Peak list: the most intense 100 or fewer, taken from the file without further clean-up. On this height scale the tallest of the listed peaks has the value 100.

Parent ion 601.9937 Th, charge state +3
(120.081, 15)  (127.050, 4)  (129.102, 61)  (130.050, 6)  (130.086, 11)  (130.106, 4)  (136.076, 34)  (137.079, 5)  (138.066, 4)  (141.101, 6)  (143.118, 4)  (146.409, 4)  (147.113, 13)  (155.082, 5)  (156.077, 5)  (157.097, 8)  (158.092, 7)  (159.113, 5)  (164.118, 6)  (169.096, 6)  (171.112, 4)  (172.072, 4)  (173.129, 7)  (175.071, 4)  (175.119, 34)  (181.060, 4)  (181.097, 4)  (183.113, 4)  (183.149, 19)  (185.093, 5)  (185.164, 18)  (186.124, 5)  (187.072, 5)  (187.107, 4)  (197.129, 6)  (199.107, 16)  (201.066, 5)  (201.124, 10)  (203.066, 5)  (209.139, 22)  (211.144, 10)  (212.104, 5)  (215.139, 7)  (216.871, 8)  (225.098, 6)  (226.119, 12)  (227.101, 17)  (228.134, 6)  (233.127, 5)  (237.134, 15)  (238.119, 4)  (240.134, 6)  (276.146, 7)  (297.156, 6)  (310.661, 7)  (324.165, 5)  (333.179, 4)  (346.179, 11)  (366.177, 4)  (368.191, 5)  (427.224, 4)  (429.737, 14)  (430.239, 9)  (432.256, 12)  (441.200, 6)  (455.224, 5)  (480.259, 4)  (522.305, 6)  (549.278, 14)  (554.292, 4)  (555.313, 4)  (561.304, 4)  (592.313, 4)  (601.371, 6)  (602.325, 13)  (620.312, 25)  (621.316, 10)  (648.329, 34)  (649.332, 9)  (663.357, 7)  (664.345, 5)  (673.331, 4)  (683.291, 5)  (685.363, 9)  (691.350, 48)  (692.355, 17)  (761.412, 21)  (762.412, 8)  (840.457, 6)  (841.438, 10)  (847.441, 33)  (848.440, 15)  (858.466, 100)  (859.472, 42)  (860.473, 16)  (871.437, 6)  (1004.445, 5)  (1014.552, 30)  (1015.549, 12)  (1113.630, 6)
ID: HVSPAGAAVGVPLSEKER [firm]
Chemical formula: C78H130N24O25; Share of listed intensity explained: 70%; Cleavages seen: 13 of 17; Measured neutral mass: 1802.959 Da; Residues the ladder does not order: H1-V2, P4-G6, K16-E17
Peak labels:
175.12: y1
432.26: y3
561.30: y4
648.33: y5
761.41: y6
858.47: y7
429.74: y7++
1014.55: y9
1113.63: y10
237.13: b2
324.17: b3
549.28: b6
620.31: b7
310.66: b7++
691.35: b8
346.18: b8++
847.44: b10
158.09: y1-NH3
840.46: y7-H2O
841.44: y7-NH3
209.14: a2
663.36: a8
129.10: internal-VG-CO
141.10: internal-PA-CO
143.12: internal-AV-CO
157.10: internal-VG
159.11: internal-VS-CO
169.10: internal-PA
171.11: internal-AV
173.13: internal-LS-CO
183.11: internal-LS-H2O
183.15: internal-PL-CO
185.09: internal-SP
187.11: internal-VS
197.13: internal-VP
201.12: internal-LS
211.14: internal-PL
226.12: internal-PAG
228.13: internal-AVG
297.16: internal-PAGA
368.19: internal-PAGAA
555.31: internal-PLSEK
130.11: internal-VG-CO 13C
430.24: y7++ 13C
621.32: b7 13C
649.33: y5 13C
692.36: b8 13C
762.41: y6 13C
848.44: b10 13C
859.47: y7 13C
860.47: y7 13C2
1015.55: y9 13C

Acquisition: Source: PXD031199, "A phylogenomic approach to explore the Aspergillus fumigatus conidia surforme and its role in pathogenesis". Recorded for this sample: material: conidial surface peptides (trypsin shaving); medium: potato dextrose agar. The proteins had been digested by trypsin. Instrument used: Q Exactive HF.